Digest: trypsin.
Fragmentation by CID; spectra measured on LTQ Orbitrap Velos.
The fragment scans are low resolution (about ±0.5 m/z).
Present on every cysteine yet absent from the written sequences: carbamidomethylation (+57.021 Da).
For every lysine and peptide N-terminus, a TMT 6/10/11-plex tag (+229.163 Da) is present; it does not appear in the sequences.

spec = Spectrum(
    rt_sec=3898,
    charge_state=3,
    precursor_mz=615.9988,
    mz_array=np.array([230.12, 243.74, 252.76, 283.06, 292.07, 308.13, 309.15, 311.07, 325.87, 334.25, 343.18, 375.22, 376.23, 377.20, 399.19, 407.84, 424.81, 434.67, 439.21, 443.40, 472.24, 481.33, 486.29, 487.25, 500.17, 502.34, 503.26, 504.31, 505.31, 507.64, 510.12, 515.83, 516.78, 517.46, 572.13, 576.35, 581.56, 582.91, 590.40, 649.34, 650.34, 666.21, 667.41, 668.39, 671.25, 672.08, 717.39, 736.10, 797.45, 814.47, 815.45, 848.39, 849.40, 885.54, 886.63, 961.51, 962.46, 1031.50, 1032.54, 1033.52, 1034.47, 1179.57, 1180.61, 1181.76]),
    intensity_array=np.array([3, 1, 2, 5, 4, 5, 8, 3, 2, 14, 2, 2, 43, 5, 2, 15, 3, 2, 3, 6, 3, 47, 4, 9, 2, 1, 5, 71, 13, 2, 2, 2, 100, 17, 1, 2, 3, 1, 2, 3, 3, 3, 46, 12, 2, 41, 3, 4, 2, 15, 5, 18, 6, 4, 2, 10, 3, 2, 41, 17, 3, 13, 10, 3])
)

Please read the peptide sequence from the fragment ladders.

Given a precursor m/z of 615.9988 and a charge of 3+, the neutral mass equals 1844.975 Da.

The y series goes from the C-terminus, and its starting value is water plus a proton (19.018):
y1 376.23: +357.21 = K(+229.16)
y2 504.31: +128.08 = Q
y3 667.41: +163.10 = Y
y4 814.47: +147.06 = F
y5 885.54: +71.07 = A
From: last y ion; to: whole peptide (MH+); difference: 960.44 = a gap (residues unknown)

Take a proton (1.007) as the start and read the b series from the N-terminus:
b? 487.25: +486.24 = perhaps A + W, or C(+57.02) + P, or E + Q, or R + T, after taking off the terminal +229.16 (order unknown)
b? 717.39: +230.14 = perhaps D + D, or E + T, or M + V (order unknown)
b? 848.39: +131.00 = M
b? 961.51: +113.12 = L/I
b? 1032.54: +71.03 = A
b? 1179.57: +147.03 = F
MH+ less water exceeds the last b ion by 648.40, corresponding to a gap (residues unknown)

Partial sequence: [486.24][230.14]MLAFYQK. Read L as L or I.

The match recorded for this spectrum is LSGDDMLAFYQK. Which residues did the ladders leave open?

486.24 Da is [TMT6plex]-LSG, whose residues add up to 486.300.
230.14 Da is DD, whose residues add up to 230.054.
Its calculated mass is 1844.975 Da, and the precursor gives 1844.975.

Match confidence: 99%
Fragment annotation: 376.23 -> y1, 504.31 -> y2, 667.41 -> y3, 334.25 -> y3 2+, 814.47 -> y4, 407.84 -> y4 2+, 885.54 -> y5, 443.40 -> y5 2+, 487.25 -> b3, 717.39 -> b5, 848.39 -> b6, 424.81 -> b6 2+, 961.51 -> b7, 481.33 -> b7 2+, 1032.54 -> b8, 516.78 -> b8 2+, 1179.57 -> b9, 590.40 -> b9 2+, 672.08 -> b10 2+, 736.10 -> b11 2+, 486.29 -> y2-H2O, 649.34 -> y3-H2O, 650.34 -> y3-NH3, 472.24 -> b7-H2O 2+, 377.20 -> y1 13C, 505.31 -> y2 13C, 668.39 -> y3 13C, 815.45 -> y4 13C, 849.40 -> b6 13C, 886.63 -> y5 13C, 962.46 -> b7 13C, 1033.52 -> b8 13C, 1180.61 -> b9 13C